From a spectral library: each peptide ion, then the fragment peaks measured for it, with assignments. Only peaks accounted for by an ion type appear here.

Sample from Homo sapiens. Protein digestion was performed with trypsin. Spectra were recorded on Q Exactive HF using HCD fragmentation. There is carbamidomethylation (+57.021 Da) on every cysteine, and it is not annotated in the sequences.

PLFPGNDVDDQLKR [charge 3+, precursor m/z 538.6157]
101.072: 5 [Q immonium] | 120.081: 36 [F immonium] |
155.083: 9 [int(PG)] | 175.119: 31 [y_1] |
183.150: 90 [a_2] | 211.144: 82 [b_2] |
269.124: 8 [int(PGN)] | 303.215: 8 [y_2] |
330.194: 5 [y_5(2+)] | 358.213: 16 [b_3] |
384.152: 28 [int(PGND)] | 416.298: 5 [y_3] |
419.546: 8 [y_11(3+)] | 437.244: 6 [y_7(2+)] |
468.570: 4 [y_12(3+)] | 494.755: 4 [y_8(2+)] |
544.359: 16 [y_4] | 551.781: 8 [y_9(2+)] |
580.291: 14 [y_10(2+)] | 619.809: 5 [y_11-18(2+)] |
620.303: 14 [y_11-17(2+)] | 628.816: 100 [y_11(2+)] |
659.385: 19 [y_5] | 693.841: 6 [y_12-17(2+)] |
702.350: 33 [y_12(2+)] | 741.358: 9 [b_7] |
774.411: 41 [y_6] | 873.480: 17 [y_7] |
988.504: 10 [y_8] | 1102.549: 7 [y_9] |
1159.574: 20 [y_10] | 1256.629: 5 [y_11]
Confidence: secure

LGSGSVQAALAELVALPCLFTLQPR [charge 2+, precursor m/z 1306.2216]
120.081: 2 [F immonium] | 175.119: 4 [y_1] |
228.134: 2 [int(VQ)] | 271.140: 2 [int(QAA)] |
272.172: 14 [y_2] | 400.230: 8 [y_3] |
473.269: 3 [a_6] | 483.253: 4 [b_6-18] |
501.266: 2 [b_6] | 513.315: 3 [y_4] |
611.318: 3 [b_7-18] | 614.365: 7 [y_5] |
629.326: 5 [b_7] | 682.355: 5 [b_8-18] |
700.363: 7 [b_8] | 743.410: 3 [a_9] |
753.388: 10 [b_9-18] | 761.430: 5 [y_6] |
771.400: 14 [b_9] | 856.489: 2 [a_10] |
866.477: 6 [b_10-18] | 874.511: 2 [y_7] |
884.486: 9 [b_10] | 937.520: 3 [b_11-18] |
955.527: 7 [b_11] | 1034.546: 2 [y_8] |
1066.554: 5 [b_12-18] | 1084.567: 12 [b_12] |
1114.563: 2 [y_9-17] | 1131.600: 100 [y_9] |
1179.633: 3 [b_13-18] | 1197.645: 7 [b_13] |
1244.685: 30 [y_10] | 1296.722: 4 [b_14] |
1315.723: 49 [y_11] | 1349.743: 3 [b_15-18] |
1367.749: 5 [b_15] | 1414.790: 32 [y_12] |
1527.877: 19 [y_13] | 1656.913: 21 [y_14] |
1727.955: 29 [y_15] | 1841.053: 15 [y_16] |
1912.089: 12 [y_17] | 1983.114: 8 [y_18] |
2111.168: 3 [y_19] | 2112.171: 5 [y_19 13C]
Confidence: secure